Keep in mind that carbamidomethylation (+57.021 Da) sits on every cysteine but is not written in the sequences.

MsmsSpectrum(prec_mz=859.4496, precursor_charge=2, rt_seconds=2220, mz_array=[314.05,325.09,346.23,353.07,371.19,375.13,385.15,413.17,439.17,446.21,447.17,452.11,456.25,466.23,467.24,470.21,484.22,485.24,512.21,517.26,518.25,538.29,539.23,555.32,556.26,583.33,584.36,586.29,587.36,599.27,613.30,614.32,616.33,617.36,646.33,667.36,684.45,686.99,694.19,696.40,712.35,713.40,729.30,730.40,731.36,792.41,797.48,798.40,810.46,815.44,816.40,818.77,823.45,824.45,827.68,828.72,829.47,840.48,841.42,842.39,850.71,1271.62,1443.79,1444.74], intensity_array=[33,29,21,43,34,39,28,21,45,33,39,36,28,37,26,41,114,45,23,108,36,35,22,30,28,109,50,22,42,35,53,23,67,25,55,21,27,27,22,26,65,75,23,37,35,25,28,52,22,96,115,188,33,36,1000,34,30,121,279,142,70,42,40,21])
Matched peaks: 325.09 a3; 346.23 y3; 353.07 b3; 447.17 y4; 466.23 b4; 696.40 b6; 792.41 b7-H2O; 810.46 b7; 1271.62 b11; 1443.79 b13; 1444.74 b13 M+1
Candidates: {"RPVITENSM(+15.99)NLTAQK": 0.90}
Molecular formula: C71H124N22O25S
Precursor error: +1.0 ppm
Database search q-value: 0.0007
Protein's organism: Thermaerobacillus caldiproteolyticus
Neutral mass: 1716.885 Da
Order not fixed by the main ion series: R1-V3, T5-E6, S8-L11, Q14-K15

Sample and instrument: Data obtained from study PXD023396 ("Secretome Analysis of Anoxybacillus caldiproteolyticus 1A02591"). Organism(s): Thermaerobacillus caldiproteolyticus. The sample: strain: 1A02591; material: culture supernatant (secretome); medium: casein medium (0.3% casein, 0.2% yeast extract, artificial seawater, pH 7.5); time: 12 h growth at 55°C; extract: TCA/acetone precipitated proteins, trypsin digest; genome: JAEILW000000000. Digestion: trypsin. The spectra come from LTQ Orbitrap Elite, and fragmentation was by CID. Fragment m/z values are accurate only to about 0.5.